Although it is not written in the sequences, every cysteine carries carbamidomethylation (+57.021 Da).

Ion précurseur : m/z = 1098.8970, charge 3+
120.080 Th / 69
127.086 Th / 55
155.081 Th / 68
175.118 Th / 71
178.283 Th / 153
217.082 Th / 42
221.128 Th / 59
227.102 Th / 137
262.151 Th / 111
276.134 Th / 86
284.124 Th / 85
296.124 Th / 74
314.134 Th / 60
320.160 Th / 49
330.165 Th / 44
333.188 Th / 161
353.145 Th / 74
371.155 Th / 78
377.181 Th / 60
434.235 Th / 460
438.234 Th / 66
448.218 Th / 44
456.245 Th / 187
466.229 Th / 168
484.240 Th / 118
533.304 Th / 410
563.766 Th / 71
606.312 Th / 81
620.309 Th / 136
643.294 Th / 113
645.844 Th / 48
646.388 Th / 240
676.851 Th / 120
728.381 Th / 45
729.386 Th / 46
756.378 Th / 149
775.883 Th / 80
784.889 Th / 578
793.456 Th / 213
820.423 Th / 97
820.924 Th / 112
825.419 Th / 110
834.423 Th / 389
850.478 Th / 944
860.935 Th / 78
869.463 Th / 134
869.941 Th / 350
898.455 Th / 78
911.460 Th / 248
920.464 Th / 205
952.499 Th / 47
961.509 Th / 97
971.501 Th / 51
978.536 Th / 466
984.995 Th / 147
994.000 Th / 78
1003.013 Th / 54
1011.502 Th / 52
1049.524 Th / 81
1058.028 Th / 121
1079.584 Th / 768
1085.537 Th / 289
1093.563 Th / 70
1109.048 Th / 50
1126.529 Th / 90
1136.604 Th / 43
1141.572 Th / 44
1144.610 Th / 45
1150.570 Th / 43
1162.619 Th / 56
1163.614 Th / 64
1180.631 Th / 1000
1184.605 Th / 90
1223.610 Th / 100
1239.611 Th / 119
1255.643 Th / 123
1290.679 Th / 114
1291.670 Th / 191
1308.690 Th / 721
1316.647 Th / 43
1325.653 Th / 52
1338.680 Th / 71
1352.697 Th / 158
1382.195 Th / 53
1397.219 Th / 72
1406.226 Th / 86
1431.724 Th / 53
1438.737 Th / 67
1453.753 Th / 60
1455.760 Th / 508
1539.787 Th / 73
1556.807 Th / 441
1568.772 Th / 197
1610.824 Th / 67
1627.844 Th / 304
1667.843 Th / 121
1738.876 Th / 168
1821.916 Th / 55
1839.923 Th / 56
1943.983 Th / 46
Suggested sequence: GPESLPVGHHDIITDVATFQTTQGFIVTASR (very strong)
Molecular formula: C146H228N40O47
Precursor error: +0.3 ppm
Bond coverage: 25 of 30
From protein: Phosphoinositide 3-kinase regulatory subunit 4 (PIK3R4, Q99570)
Position in protein: 1320-1350
Protein's organism: Homo sapiens
Neutral mass: 3293.669 Da
Order not fixed by the main ion series: G1-P2, P6-H10
Fragment ions: 120.080 -> imm. F, 127.086 -> a2, 155.081 -> b2, 175.118 -> y1, 217.082 -> internal ES, 227.102 -> internal PE, 262.151 -> y2, 276.134 -> internal FQ, 284.124 -> b3, 296.124 -> internal PES-H2O, 314.134 -> internal PES, 320.160 -> internal ATF, 330.165 -> internal ESL, 333.188 -> y3, 353.145 -> b4-H2O, 371.155 -> b4, 377.181 -> internal TFQ, 434.235 -> y4, 448.218 -> internal ATFQ, 456.245 -> a5, 466.229 -> b5-H2O, 484.240 -> b5, 533.304 -> y5, 563.766 -> b11²⁺, 620.309 -> b12²⁺, 643.294 -> internal PVGHHD, 645.844 -> y12-H2O²⁺, 646.388 -> y6, 676.851 -> b13²⁺, 728.381 -> y13²⁺, 775.883 -> b15-H2O²⁺, 784.889 -> b15²⁺, 793.456 -> y7, 825.419 -> b16-H2O²⁺, 834.423 -> b16²⁺, 850.478 -> y8, 860.935 -> b17-H2O²⁺, 869.941 -> b17²⁺, 911.460 -> b18-H2O²⁺, 920.464 -> b18²⁺, 961.509 -> y9-NH3, 978.536 -> y9, 984.995 -> b19-H2O²⁺, 994.000 -> b19²⁺, 1011.502 -> b10, 1049.524 -> b20-NH3²⁺, 1058.028 -> b20²⁺, 1079.584 -> y10, 1126.529 -> b11, 1150.570 -> b22-NH3²⁺, 1162.619 -> y11-H2O, 1163.614 -> y11-NH3, 1180.631 -> y11, 1239.611 -> b12, 1290.679 -> y12-H2O, 1291.670 -> y12-NH3, 1308.690 -> y12, 1316.647 -> b25-NH3²⁺, 1352.697 -> b13, 1397.219 -> y26-H2O²⁺, 1406.226 -> y26²⁺, 1438.737 -> y13-NH3, 1453.753 -> b14, 1455.760 -> y13, 1539.787 -> y14-NH3, 1556.807 -> y14, 1568.772 -> b15, 1610.824 -> y15-NH3, 1627.844 -> y15, 1667.843 -> b16, 1738.876 -> b17, 1821.916 -> b18-H2O, 1839.923 -> b18

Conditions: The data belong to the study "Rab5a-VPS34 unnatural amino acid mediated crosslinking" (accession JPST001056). The material is from Homo sapiens. The sample: material: SDS-PAGE gel band of crosslinked product (~126 kDa); treatment: crosslinking with Rab5a(Q79L)-GTP carrying BrCO6K at position 84; crosslinking partner: VPS34 complex II. The protein sample was treated with trypsin for digestion. The instrument used was Orbitrap Fusion Lumos.